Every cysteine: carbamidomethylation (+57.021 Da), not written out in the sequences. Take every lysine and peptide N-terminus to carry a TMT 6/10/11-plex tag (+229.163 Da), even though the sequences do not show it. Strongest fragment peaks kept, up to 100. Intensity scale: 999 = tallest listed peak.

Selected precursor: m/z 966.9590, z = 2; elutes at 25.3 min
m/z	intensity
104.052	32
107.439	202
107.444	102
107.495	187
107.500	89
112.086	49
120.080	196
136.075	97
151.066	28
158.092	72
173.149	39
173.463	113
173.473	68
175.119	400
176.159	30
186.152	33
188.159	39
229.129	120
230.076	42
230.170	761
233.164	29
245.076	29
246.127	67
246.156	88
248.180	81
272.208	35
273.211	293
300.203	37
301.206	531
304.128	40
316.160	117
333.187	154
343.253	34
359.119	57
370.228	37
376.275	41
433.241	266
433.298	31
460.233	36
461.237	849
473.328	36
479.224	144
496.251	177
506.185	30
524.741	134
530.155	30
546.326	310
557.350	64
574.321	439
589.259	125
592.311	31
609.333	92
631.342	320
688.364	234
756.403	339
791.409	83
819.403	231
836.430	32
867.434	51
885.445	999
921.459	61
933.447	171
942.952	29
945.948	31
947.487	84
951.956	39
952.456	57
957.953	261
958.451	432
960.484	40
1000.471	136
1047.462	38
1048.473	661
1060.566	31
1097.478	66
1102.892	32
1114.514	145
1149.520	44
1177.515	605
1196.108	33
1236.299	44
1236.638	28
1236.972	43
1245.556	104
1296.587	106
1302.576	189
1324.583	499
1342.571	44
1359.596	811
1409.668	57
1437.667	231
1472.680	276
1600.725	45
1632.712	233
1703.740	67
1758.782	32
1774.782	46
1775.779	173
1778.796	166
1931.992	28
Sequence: ACIGGMNDEFIYSAR
Assignment confidence: almost certain
Chemical formula: C80[13C]4H130N21[15N]O26S2 | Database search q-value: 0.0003 | Source protein: aspartyl aminopeptidase (CTHT_0070450, G0SHL4) | Protein positions: 248-262 | Species: Chaetomium thermophilum | Residues the ladder does not order: none
What each peak is: 104.052 immonium M, 112.086 immonium R-NH3, 120.080 immonium F, 136.075 immonium Y, 158.092 y1-NH3, 175.119 y1, 229.129 y2-NH3, 230.076 int ND, 230.170 cleaved tag, 245.076 int DE, 246.156 y2, 273.211 a1, 301.206 b1, 316.160 y3-NH3, 333.187 y3, 359.119 int NDE, 433.241 a2, 461.237 b2, 479.224 y4-NH3, 496.251 y4, 506.185 int NDEF, 546.326 a3, 574.321 b3, 592.311 y5-NH3, 609.333 y5, 631.342 b4, 688.364 b5, 756.403 y6, 791.409 a6, 819.403 b6, 867.434 y7-H2O, 885.445 y7, 933.447 b7, 957.953 p-H2O²⁺, 958.451 p-NH3²⁺, 1000.471 y8, 1048.473 b8, 1097.478 y9-NH3, 1114.514 y9, 1149.520 a9, 1177.515 b9, 1245.556 y10, 1296.587 a10, 1302.576 y11, 1324.583 b10, 1342.571 y12-NH3, 1359.596 y12, 1409.668 a11, 1437.667 b11, 1472.680 y13, 1600.725 b12, 1632.712 y14

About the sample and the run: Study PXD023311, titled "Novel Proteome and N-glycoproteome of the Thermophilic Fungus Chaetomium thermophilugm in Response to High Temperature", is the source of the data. The sample was taken from Thermochaetoides thermophila. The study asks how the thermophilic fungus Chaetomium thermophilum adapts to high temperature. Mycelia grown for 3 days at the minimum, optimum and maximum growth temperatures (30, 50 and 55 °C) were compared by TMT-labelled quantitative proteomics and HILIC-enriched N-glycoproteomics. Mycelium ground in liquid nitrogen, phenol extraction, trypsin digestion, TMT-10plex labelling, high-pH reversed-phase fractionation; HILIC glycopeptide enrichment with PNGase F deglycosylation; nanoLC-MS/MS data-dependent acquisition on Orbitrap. Experimental condition: strain: CGMCC 3.17990; material: mycelium; medium: CCM medium; time: 3 days growth; temperature: 30, 50 and 55 °C mixed in one TMT set; fraction: 1. The digest was prepared with trypsin. Acquisition details: instrument Q Exactive Plus, fragmentation HCD.